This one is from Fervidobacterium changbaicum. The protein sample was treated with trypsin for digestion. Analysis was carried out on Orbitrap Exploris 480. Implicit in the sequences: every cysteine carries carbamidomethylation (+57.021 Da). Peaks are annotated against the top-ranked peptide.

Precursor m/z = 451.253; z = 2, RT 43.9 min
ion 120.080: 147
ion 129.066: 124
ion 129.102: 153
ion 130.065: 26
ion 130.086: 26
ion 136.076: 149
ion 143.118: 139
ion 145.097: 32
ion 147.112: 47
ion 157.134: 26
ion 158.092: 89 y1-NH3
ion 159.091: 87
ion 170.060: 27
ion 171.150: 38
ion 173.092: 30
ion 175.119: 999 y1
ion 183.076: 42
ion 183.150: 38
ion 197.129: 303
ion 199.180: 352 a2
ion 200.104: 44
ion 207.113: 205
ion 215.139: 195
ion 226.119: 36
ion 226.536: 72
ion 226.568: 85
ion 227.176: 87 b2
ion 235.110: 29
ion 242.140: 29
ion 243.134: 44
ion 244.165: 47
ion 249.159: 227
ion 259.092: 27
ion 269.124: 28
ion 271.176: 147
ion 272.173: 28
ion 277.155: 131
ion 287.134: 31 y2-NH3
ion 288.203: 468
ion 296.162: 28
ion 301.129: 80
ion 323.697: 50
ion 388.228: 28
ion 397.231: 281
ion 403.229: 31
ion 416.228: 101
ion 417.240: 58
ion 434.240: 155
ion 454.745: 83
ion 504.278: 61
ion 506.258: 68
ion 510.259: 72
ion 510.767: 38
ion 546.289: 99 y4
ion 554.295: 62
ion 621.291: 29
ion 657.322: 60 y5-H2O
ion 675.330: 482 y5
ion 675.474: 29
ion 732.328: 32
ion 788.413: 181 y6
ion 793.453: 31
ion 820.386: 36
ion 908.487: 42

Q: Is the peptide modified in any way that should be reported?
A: None to report.

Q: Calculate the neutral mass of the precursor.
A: 900.491 Da, which is the difference m/z − 1.00728 multiplied by 2.

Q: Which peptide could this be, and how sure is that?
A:
- LLEEIER (almost certain, 98%)